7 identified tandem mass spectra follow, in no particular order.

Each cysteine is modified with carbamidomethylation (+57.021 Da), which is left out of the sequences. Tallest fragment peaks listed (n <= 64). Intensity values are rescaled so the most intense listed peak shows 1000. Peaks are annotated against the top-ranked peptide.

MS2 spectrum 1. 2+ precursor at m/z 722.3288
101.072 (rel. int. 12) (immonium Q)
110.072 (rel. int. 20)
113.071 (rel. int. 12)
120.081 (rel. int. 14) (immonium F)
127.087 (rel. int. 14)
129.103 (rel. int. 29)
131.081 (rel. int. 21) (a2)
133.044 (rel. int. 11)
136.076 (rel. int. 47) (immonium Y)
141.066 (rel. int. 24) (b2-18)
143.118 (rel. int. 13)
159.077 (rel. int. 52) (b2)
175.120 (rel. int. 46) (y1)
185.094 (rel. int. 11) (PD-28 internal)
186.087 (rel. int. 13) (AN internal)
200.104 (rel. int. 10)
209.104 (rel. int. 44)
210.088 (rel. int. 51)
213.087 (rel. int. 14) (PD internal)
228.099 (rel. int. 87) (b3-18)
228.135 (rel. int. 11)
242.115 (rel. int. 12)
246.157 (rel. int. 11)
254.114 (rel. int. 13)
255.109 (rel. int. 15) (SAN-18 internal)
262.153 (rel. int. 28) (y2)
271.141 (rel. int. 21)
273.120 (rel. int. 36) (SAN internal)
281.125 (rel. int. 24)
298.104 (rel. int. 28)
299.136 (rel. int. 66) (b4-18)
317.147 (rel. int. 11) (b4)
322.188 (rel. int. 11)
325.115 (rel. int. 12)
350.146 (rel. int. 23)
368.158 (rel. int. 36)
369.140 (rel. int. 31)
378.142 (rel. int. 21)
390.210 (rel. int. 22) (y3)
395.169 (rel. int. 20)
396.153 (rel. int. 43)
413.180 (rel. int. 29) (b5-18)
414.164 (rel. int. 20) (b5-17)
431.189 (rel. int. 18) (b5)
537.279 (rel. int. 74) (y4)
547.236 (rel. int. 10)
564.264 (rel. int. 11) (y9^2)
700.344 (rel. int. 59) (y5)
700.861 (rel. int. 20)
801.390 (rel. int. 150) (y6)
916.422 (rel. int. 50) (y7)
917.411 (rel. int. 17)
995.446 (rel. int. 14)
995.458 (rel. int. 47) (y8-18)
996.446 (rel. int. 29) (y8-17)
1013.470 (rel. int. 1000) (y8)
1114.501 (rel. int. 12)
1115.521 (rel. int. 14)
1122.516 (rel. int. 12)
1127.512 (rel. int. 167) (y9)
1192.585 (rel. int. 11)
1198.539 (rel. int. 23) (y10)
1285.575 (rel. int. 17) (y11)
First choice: GTSANPDTYFQSR
ID confidence: 99%

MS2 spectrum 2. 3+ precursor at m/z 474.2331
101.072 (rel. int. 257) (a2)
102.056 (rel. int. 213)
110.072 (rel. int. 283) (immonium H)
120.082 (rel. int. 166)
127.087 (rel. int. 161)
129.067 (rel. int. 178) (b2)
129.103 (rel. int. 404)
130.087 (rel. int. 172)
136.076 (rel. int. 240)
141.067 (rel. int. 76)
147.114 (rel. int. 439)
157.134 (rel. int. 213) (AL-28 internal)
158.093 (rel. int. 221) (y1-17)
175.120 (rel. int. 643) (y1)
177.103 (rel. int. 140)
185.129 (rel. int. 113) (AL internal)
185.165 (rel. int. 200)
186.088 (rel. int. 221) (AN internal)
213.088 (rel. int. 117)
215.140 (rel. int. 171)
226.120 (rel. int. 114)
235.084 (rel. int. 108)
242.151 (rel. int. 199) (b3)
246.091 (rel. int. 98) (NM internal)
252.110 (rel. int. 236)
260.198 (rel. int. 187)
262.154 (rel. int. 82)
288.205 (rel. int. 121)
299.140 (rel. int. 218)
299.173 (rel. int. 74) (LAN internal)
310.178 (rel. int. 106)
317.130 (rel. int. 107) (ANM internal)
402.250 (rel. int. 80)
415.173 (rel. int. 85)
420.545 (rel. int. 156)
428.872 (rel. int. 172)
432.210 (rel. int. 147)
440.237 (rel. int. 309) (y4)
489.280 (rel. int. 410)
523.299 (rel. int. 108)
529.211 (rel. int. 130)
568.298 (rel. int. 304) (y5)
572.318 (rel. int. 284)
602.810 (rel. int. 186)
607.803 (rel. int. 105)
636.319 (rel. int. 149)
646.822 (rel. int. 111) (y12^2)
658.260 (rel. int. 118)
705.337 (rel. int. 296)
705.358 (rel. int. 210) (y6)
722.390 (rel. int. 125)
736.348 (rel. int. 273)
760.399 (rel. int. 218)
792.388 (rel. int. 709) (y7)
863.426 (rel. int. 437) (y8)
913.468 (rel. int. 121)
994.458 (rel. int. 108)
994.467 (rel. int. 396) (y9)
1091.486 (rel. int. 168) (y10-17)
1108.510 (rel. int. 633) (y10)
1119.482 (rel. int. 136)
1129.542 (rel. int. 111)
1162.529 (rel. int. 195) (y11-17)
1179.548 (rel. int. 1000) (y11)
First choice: GALANMASHQGHAR
ID confidence: 99%

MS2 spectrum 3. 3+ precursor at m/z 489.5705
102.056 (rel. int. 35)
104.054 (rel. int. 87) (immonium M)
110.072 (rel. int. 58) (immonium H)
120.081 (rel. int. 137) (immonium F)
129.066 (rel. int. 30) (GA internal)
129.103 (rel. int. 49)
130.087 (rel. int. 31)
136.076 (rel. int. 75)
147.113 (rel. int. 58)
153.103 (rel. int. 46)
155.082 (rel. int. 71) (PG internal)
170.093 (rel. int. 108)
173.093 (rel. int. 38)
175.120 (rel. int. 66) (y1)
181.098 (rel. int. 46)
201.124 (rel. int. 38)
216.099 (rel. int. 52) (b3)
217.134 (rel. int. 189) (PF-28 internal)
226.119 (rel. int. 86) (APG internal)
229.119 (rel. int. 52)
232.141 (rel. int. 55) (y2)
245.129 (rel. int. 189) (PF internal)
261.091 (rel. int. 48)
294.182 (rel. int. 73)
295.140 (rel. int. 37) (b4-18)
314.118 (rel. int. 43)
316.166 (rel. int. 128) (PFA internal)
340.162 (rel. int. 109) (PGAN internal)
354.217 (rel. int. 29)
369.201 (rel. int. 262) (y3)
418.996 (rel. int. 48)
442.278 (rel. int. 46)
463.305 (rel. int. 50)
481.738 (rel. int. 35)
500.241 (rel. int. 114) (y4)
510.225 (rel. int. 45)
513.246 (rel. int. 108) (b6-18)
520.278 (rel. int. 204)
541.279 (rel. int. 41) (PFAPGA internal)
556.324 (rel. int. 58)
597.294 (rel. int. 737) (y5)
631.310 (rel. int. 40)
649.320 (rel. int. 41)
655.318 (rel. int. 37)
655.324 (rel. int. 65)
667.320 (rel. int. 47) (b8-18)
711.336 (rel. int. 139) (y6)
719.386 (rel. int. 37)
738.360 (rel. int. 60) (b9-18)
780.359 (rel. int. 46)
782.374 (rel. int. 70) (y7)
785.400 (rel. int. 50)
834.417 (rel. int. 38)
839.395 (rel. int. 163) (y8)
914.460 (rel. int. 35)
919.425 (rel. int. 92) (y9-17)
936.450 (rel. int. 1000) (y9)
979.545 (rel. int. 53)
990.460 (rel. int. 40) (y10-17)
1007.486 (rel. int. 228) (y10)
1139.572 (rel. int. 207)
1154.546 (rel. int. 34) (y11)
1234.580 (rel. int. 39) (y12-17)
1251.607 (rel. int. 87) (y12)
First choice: GGTPFAPGANPMHGR
ID confidence: 99%

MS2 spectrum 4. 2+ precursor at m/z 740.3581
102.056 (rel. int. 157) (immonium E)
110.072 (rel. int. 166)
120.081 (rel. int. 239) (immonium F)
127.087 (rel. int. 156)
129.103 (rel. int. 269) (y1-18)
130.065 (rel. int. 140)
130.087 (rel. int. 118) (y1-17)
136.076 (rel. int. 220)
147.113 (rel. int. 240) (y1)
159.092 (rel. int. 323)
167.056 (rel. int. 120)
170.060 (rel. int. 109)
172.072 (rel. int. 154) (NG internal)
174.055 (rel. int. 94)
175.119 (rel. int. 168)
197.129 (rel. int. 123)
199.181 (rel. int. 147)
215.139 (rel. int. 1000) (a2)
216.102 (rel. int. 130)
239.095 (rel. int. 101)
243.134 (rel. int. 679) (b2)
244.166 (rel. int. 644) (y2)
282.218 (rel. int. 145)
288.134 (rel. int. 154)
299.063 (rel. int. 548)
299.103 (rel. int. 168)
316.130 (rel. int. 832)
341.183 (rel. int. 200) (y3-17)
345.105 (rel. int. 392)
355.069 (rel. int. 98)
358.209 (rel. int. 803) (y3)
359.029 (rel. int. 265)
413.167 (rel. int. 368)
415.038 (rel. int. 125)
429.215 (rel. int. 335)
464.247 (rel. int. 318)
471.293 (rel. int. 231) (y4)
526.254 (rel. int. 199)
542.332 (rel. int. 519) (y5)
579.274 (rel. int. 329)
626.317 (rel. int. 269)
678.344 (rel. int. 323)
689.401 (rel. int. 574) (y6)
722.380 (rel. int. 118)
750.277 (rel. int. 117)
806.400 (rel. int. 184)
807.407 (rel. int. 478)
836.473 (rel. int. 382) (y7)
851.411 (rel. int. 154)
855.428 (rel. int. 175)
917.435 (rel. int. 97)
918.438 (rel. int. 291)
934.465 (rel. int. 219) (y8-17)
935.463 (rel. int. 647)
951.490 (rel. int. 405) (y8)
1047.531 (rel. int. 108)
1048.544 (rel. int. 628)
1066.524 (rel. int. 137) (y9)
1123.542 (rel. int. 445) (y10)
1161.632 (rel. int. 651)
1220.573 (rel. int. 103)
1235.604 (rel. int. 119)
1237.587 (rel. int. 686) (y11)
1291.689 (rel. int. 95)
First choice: LENGDDFFAINPK
ID confidence: 99%

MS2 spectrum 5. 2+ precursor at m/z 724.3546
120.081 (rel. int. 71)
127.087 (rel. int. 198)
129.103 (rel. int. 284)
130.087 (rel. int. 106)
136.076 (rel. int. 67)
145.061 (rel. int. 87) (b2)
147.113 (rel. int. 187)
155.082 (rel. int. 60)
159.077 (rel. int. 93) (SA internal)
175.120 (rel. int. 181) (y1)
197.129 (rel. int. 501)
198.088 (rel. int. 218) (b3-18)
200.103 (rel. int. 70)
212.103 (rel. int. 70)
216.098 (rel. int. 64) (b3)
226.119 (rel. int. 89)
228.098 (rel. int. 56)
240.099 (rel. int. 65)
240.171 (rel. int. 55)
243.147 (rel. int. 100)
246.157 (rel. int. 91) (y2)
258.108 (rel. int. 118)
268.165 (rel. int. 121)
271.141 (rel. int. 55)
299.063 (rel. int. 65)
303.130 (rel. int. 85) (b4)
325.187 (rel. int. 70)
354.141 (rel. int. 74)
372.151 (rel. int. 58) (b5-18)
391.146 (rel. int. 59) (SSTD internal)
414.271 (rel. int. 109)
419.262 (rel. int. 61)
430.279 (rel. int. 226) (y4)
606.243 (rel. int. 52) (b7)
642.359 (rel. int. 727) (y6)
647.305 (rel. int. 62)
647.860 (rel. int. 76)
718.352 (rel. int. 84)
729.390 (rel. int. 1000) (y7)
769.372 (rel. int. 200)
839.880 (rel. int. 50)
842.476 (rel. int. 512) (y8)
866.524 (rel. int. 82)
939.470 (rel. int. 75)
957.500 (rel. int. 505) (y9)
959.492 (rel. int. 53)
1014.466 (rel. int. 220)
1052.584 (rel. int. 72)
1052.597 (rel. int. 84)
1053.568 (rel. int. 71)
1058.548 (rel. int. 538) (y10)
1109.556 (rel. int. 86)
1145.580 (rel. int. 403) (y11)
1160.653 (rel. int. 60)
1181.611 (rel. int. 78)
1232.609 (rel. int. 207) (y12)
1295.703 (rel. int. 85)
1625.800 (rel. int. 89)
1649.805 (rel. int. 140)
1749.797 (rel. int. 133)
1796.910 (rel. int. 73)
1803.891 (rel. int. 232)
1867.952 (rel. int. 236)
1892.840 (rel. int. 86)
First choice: GSASSTDLSPDAIAR
ID confidence: 99%

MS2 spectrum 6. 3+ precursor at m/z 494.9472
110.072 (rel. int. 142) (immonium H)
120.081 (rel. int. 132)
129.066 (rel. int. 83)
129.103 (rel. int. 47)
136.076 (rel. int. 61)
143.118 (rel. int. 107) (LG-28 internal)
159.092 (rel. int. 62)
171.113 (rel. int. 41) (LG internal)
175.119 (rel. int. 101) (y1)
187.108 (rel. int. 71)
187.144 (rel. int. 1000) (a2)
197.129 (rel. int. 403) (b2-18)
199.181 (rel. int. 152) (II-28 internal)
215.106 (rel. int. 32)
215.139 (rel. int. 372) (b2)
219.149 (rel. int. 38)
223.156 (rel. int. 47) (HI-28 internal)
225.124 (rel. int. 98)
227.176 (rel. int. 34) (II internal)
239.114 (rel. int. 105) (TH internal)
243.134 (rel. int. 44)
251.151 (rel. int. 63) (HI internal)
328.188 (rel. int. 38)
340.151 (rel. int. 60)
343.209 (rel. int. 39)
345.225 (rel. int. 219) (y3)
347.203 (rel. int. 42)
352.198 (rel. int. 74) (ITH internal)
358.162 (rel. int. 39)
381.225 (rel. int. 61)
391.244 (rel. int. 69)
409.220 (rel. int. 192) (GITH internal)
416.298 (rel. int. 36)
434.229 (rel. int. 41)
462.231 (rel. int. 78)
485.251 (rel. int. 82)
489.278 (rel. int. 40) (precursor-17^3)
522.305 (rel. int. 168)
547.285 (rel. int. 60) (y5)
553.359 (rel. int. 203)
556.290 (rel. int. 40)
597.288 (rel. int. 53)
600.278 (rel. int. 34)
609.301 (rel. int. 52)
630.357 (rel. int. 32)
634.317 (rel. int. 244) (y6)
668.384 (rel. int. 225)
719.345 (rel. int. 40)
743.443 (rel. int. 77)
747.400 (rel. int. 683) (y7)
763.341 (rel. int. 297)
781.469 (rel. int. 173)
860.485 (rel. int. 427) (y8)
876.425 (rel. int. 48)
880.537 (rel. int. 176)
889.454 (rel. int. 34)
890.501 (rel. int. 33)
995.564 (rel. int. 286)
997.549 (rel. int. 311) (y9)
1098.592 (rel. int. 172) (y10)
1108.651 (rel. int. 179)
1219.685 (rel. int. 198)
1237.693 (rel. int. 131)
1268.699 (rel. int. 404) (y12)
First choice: TLGITHIISSDLGR
ID confidence: 99%

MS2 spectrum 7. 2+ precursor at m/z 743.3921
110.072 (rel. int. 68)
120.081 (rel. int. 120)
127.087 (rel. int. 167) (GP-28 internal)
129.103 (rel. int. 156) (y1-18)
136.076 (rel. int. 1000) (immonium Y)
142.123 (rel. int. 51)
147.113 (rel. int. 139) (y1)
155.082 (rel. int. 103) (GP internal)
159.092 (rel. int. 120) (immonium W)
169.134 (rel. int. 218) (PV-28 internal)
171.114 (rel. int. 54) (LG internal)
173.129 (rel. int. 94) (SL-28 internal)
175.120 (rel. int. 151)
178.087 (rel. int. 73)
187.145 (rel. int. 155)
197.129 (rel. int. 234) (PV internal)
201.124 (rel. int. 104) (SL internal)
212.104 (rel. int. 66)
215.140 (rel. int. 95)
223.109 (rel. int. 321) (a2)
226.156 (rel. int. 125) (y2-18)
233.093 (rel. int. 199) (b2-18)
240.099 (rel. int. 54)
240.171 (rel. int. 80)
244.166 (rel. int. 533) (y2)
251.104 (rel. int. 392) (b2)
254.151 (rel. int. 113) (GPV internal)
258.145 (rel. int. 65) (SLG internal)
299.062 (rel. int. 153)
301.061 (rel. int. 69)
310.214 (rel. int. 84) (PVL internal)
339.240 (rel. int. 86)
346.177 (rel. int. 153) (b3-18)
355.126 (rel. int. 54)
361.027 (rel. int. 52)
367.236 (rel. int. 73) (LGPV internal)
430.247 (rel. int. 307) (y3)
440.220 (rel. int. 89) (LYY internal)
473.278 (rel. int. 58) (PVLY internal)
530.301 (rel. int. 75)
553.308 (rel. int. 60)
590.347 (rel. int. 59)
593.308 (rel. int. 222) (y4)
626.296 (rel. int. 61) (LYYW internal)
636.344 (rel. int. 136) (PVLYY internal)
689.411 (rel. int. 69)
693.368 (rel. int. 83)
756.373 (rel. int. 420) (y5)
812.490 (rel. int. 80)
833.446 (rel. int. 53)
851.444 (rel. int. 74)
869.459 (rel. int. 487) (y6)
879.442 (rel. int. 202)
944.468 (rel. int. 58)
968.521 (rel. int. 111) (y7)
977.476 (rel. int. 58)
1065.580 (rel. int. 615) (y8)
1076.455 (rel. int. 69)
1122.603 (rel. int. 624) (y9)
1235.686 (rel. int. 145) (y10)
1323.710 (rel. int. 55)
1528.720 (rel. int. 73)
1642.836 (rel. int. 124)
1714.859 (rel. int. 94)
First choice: YSLGPVLYYWPK
ID confidence: 99%

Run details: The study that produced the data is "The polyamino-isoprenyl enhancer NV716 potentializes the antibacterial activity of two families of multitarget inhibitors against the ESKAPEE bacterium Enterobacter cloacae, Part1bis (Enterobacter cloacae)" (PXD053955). The sample originates from Enterobacter cloacae. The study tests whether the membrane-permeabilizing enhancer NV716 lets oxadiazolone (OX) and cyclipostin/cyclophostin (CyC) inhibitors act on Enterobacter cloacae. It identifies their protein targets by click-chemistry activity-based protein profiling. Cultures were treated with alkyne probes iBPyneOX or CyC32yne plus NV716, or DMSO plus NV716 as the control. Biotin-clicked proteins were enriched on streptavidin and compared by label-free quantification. Digestion protease: trypsin. MS/MS acquired on Q Exactive Plus. Charge deconvolution was applied to those fragments whose charge was readable.